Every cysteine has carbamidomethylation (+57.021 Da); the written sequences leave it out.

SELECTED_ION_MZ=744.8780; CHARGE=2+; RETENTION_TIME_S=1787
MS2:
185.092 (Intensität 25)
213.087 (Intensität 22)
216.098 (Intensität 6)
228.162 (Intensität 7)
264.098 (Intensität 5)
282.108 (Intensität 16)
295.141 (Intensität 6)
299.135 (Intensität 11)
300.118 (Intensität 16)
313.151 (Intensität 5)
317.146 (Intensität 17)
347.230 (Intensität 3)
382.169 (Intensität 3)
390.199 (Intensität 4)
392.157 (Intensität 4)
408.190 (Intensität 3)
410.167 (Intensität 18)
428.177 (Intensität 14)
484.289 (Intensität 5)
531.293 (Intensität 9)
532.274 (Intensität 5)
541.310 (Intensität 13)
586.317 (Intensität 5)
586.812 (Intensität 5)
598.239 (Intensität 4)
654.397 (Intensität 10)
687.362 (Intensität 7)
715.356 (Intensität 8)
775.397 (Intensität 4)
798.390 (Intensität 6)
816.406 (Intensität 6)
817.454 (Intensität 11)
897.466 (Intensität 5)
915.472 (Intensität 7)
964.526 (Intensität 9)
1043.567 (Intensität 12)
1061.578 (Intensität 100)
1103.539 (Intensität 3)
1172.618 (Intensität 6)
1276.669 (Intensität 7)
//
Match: DPSQPFYLGHTVK
Match confidence: confident
Could also be: none in contention
Chemical formula: C69H101N17O20
Monoisotopic mass: 1487.7409 Da
Share of listed intensity explained: 79%
Order not fixed by the main ion series: T11-K13
Ions assigned: a2 (185.092), b2 (213.087), int(SQ) (216.098), b3-H2O (282.108), int(PSQ-H2O) (295.141), b3 (300.118), int(PSQ) (313.151), y3 (347.230), int(PFY) (408.190), b4-H2O (410.167), b4 (428.177), y4 (484.289), y9²⁺ (531.293), y5 (541.310), y10-H2O²⁺ (586.317), y10-NH3²⁺ (586.812), y6 (654.397), y12²⁺ (687.362), int(PFYLGH) (715.356), y7 (817.454), y8 (964.526), y9-H2O (1043.567), y9 (1061.578), y10-NH3 (1172.618), y11 (1276.669)

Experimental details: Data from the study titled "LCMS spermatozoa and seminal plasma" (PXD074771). Species: Equus caballus. The sample: material: seminal plasma. Proteins were subjected to digestion with trypsin. Fragment spectra were generated by HCD and measured on Q Exactive HF.